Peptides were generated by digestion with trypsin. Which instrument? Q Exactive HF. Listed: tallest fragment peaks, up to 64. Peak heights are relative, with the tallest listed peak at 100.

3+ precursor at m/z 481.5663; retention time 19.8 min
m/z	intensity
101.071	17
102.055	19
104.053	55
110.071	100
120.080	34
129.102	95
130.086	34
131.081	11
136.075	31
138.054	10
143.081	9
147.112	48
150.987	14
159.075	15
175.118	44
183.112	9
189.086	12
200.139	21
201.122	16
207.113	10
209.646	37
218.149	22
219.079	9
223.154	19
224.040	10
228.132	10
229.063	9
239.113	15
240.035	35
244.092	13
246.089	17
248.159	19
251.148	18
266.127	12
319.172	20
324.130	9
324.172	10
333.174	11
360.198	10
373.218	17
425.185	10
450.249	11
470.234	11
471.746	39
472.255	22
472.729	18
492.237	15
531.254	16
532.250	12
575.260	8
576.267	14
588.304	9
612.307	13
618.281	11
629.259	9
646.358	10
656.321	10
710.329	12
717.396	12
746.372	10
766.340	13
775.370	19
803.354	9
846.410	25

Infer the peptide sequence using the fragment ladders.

For the precursor at m/z 481.5663 in charge state 3+, the neutral mass is 1441.677 Da.

Starting from water plus a proton (19.018), the y series reads from the C-terminus:
y1 147.112: +128.094 = K
y2 218.149: +71.037 = A
y3 333.174: +115.025 = D
y4 470.234: +137.060 = H
y6 612.307: +142.073 = tentatively A + A
y7 775.370: +163.063 = Y
y8 846.410: +71.040 = A
Between the last y ion and the whole peptide (MH+): 596.27 = a gap that this step does not resolve

Reading, N- to C-terminus: <596.27>AY<142.073>HDAK (unresolved stretches are given as masses).

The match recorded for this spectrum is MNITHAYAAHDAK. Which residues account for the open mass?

MNITH accounts for the 596.27 gap (calc. 596.274).
AA accounts for the 142.073 gap (calc. 142.074).
Whole peptide: calculated 1441.677 Da, measured 1441.677.

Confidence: very strong, 99%
Ions assigned: y1+ 147.112, y2+ 218.149, y3+ 333.174, y4+ 470.234, y6+ 612.307, y7+ 775.370, y8+ 846.410, y9++ 492.237, y12++ 656.321, b2+ 246.089, y1-H2O+ 129.102, y1-NH3+ 130.086, y2-H2O+ 200.139, y2-NH3+ 201.122, b2-NH3+ 229.063, internal AHD 324.130, imm M 104.053, imm H 110.071, imm Y 136.075